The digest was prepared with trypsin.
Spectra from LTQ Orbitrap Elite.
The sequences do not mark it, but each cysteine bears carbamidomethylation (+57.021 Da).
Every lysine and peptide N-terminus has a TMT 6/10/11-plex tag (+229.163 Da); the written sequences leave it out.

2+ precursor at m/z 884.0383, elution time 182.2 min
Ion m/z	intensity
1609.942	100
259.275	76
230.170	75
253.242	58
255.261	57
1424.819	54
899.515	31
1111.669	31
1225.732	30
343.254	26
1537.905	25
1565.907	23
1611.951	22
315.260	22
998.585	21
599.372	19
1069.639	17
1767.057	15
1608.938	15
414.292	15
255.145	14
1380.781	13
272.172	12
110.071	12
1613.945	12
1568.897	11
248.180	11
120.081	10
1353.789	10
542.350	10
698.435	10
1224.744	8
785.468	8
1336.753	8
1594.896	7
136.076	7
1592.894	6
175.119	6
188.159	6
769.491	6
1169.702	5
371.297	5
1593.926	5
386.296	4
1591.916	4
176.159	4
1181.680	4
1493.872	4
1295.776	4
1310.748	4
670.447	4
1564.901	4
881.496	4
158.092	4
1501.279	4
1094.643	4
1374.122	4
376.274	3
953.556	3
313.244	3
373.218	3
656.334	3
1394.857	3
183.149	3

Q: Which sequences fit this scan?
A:
#1 LAQGVSNVLLAVTPR (confident)

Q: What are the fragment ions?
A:
y1	175.12
y2	272.17
y3	373.22
y7	769.49
y10	1069.64
y12	1225.73
y13	1353.79
y14	1424.82
b1	343.25
b2	414.29
b3	542.35
b4	599.37
b5	698.44
b6	785.47
b7	899.52
b8	998.59
b9	1111.67
b10	1224.74
b11	1295.78
b12	1394.86
y1-NH3	158.09
y2-NH3	255.15
y13-NH3	1336.75
b7-H2O	881.50
b9-NH3	1094.64
a1	315.26
a2	386.30
a5	670.45
tag ion	230.17

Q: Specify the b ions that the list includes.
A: b1, b2, b3, b4, b5, b6, b7, b8, b9, b10, b11 and b12.